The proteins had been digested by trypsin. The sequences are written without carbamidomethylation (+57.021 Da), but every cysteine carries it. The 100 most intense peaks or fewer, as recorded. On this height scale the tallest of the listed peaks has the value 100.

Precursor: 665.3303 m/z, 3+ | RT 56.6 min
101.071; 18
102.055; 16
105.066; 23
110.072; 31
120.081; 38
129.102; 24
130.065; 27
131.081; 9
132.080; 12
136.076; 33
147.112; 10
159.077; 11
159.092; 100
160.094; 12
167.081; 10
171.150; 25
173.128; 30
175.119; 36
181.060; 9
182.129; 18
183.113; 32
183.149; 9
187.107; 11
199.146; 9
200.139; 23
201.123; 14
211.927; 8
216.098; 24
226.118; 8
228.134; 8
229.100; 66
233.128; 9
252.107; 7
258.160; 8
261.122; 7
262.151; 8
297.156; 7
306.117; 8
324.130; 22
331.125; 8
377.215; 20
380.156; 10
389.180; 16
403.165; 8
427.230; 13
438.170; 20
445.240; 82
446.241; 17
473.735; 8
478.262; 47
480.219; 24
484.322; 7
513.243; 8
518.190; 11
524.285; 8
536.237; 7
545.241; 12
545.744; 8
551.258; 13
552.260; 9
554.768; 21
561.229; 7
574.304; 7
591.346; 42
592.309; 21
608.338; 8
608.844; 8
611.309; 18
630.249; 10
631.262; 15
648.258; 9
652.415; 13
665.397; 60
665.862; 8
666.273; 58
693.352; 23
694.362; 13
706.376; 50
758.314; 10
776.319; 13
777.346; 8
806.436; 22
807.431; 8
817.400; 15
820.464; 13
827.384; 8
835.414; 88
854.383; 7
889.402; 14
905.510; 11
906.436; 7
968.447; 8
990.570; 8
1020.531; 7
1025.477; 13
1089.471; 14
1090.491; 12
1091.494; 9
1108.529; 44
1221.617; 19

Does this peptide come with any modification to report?
Yes; oxidation on M8.

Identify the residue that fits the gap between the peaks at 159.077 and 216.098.
Gap of 57.021 observed, consistent with residue mass 57.021 for glycine (G).

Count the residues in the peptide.
The peptide has 19 residues.

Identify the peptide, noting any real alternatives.
GTGPRPNM[+15.9949]FDVLTFPGSGK 0.99

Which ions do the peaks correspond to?
F immonium 120.08; y1-H2O+ 129.10; a2+ 131.08; y1+ 147.11; b2+ 159.08; y2-NH3+ 187.11; b3+ 216.10; y5-H2O+ 427.23; y5+ 445.24; y5+ M+1 446.24; b10-H2O++ 536.24; b10++ 545.24; b10++ M+1 545.74; y6-H2O+ 574.30; y6+ 592.31; y7+ 693.35; y7+ M+1 694.36; y8+ 806.44; b8+ 827.38; y9+ 905.51; y10+ 1020.53; b10-CH4SO+ 1025.48; b10+ 1089.47

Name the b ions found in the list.
b2, b3, b8 and b10.

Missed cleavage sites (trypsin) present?
No.